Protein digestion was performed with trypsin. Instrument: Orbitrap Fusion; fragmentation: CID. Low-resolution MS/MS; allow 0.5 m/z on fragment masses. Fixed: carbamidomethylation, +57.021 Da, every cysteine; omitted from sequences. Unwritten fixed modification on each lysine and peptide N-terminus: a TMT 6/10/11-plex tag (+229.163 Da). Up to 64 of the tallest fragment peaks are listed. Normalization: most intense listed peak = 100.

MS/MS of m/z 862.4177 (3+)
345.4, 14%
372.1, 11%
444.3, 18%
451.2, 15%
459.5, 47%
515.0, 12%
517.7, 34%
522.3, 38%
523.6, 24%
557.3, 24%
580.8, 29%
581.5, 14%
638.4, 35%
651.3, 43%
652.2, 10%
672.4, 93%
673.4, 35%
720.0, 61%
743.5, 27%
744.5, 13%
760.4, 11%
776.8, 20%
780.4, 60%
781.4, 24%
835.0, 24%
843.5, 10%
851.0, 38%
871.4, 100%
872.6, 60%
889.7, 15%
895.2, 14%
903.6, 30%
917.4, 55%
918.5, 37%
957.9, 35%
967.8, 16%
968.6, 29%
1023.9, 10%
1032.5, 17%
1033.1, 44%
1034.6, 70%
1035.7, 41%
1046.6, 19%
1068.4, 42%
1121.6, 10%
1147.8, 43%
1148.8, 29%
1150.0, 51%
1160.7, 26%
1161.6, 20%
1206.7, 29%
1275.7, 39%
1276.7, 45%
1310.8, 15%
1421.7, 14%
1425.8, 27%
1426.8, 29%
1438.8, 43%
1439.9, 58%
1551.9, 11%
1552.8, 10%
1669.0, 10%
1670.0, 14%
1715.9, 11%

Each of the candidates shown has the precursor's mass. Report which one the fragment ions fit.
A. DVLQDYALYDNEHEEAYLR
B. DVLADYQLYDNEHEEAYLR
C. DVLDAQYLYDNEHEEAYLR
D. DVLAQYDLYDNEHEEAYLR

Answer: C

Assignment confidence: confident
Peak identities: b2 at 444.3, y3 at 451.2, y7++ at 459.5, y4 at 522.3, b3 at 557.3, y9++ at 580.8, y10++ at 638.4, y5 at 651.3, y5 iso1 at 652.2, b4 at 672.4, b4 iso1 at 673.4, y11++ at 720.0, b5 at 743.5, b5 iso1 at 744.5, y12++ at 776.8, y6 at 780.4, y6 iso1 at 781.4, b12++ at 835.0, a6 at 843.5, b6 at 871.4, b13++ at 903.6, y7 at 917.4, y7 iso1 at 918.5, y15++ at 957.9, b14++ at 967.8, b15++ at 1032.5, b7 at 1034.6, b7 iso1 at 1035.7, y8 at 1046.6, b16++ at 1068.4, b8 at 1147.8, b8 iso1 at 1148.8, y9 at 1160.7, y9 iso1 at 1161.6, y10 at 1275.7, b9 at 1310.8, b10 at 1425.8, b10 iso1 at 1426.8